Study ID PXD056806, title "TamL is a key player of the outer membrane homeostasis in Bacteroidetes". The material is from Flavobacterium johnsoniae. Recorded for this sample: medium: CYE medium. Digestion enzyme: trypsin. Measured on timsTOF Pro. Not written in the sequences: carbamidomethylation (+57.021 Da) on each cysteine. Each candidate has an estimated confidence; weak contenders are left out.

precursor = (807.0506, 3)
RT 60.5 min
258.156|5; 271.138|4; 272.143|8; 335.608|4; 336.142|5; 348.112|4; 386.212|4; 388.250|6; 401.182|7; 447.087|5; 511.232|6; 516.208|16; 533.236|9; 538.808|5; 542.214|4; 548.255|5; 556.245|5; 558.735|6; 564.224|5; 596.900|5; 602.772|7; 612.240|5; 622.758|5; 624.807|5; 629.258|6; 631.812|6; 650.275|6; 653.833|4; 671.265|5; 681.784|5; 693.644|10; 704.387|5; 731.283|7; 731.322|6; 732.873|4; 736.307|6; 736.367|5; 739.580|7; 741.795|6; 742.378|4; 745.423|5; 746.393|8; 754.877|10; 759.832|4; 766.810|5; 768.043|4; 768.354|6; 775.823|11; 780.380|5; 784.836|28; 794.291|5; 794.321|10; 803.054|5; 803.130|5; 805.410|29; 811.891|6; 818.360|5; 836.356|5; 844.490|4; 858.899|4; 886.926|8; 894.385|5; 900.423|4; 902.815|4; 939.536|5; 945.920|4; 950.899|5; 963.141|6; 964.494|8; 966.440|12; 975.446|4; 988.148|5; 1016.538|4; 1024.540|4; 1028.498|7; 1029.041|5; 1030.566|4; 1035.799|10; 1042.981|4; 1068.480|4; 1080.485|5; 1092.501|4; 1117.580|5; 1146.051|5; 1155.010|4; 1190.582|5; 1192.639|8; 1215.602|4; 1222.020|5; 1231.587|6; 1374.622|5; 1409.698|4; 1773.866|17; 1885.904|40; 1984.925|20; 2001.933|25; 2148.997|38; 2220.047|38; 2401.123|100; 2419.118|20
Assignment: QAAFDNYTTTDDHGMHIIGLAK
Estimated probability: 99%
Mods: none | Mass error: +1.1 ppm
Fragment ions: y4 388.250, y9 939.536, y10^2 538.808, y12^2 653.833, y14^2 754.877, y15^2 805.410, y16^2 886.926, y18 2001.933, y19 2148.997, y20 2220.047, y21^2 1146.051, b3 271.138, b5 533.236, y18-NH3 1984.925, b4-NH3 401.182, b5-NH3 516.208, b6-H2O 629.258, b17-H2O^2 950.899, b20-H2O^2 1092.501